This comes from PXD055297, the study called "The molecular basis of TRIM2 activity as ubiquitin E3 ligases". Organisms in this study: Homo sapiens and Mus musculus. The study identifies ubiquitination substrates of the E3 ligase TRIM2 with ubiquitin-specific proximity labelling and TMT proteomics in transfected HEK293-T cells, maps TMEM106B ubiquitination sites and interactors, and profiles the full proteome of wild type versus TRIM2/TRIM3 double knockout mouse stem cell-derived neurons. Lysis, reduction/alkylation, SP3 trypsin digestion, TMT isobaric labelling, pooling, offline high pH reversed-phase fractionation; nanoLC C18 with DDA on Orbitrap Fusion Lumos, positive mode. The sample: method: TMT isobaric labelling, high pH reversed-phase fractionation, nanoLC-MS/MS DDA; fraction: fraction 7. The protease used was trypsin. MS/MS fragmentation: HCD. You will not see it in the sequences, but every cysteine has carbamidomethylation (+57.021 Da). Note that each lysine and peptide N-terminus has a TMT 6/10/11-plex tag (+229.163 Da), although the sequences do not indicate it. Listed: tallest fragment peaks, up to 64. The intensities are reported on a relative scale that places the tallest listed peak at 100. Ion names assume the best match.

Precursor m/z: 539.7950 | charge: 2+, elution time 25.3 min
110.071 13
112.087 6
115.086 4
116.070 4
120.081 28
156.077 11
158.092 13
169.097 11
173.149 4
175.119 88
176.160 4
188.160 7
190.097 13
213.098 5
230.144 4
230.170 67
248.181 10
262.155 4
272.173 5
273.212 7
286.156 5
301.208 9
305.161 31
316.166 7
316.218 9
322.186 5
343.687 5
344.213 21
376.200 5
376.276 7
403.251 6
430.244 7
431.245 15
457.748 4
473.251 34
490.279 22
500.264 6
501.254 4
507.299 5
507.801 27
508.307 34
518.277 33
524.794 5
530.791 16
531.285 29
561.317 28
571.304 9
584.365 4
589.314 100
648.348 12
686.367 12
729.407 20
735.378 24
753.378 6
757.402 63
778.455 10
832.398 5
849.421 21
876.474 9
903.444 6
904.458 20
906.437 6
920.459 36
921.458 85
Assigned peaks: {"175.119": "y1", "322.186": "y2", "490.279": "y4", "561.317": "y5", "648.348": "y6", "735.378": "y7", "344.213": "b1", "431.245": "b2", "518.277": "b3", "589.314": "b4", "686.367": "b5", "757.402": "b6", "158.092": "y1-NH3", "305.161": "y2-NH3", "376.200": "y3-NH3", "473.251": "y4-NH3", "316.166": "y6-NH3^2", "500.264": "b3-H2O", "501.254": "b3-NH3", "571.304": "b4-H2O", "316.218": "a1", "403.251": "a2", "729.407": "a6", "530.791": "precursor-H2O^2", "531.285": "precursor-NH3^2", "169.097": "internal-AP", "112.087": "imm R-NH3", "120.081": "imm F", "230.170": "intact tag"}
Leading candidate: NSSAPAFR
Certainty: 99%
Mods: only the fixed ones
Elemental formula: C44[13C]4H76N13[15N]O14
Monoisotopic mass: 1077.5770 Da
Mass error: -1.4 ppm
Bond coverage: 7 of 7
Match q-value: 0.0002
Organism: Mus musculus